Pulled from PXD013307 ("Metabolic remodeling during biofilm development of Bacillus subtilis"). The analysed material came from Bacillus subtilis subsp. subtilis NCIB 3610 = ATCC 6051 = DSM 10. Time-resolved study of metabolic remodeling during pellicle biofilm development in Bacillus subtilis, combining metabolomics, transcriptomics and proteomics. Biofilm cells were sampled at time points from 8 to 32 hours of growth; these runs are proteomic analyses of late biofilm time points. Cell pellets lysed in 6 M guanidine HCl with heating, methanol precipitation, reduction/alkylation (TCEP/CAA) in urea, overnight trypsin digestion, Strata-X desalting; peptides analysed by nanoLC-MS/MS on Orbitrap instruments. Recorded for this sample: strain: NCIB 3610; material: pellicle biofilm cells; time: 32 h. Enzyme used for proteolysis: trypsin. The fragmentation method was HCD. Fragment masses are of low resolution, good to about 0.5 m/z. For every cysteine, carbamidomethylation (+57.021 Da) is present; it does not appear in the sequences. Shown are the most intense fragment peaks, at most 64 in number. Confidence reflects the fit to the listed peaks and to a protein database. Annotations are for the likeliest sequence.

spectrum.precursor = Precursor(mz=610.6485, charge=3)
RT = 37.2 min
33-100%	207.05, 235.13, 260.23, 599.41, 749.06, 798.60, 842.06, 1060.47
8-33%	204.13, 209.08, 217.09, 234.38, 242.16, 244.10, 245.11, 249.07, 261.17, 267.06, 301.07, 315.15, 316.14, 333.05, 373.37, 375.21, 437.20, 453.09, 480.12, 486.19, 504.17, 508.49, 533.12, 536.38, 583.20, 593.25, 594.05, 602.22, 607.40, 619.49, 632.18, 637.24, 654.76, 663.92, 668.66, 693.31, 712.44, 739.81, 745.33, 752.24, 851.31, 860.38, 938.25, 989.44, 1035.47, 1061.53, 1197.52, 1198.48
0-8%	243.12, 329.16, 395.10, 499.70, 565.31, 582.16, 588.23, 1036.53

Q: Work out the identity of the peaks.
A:
y2 +LK: 260.23
y3 +D: 375.21
y5 +KE: 632.18
y6 +L: 745.33
y6^2+: 373.37
y7 +D: 860.38
y8 +E: 989.44
y9 +A: 1060.47
y10 +H: 1197.52
y10^2+: 599.41
y13^2+ +GIE: 749.06
y13^3+: 499.70
y14^2+ +V: 798.60
y15^2+ +S: 842.06
b2 +FS: 235.13
y13-H2O^2+: 739.81
b2-H2O: 217.09
b7-H2O: 752.24
a2: 207.05
y4 or b5: 504.17
b12-H2O^2+ or y11-H2O^2+: 654.76
y11^2+ or b12^2+: 663.92
y9 iso1: 1061.53

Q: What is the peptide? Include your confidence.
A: FSVGIEHAEDLKEDLK (prob. 0.99)

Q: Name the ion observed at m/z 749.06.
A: m/z 749.06 is identified as y13^2+, representing the last 13 residues (GIEHAEDLKEDLK), charge 2+.

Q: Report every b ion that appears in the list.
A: b2.

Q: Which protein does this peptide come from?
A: Cystathionine gamma-synthase/O-acetylhomoserine (thiol)-lyase (metI, O31631), residues 344 to 359.

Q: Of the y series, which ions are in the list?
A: y2, y3, y5, y6, y7, y8, y9, y10, y13, y14 and y15.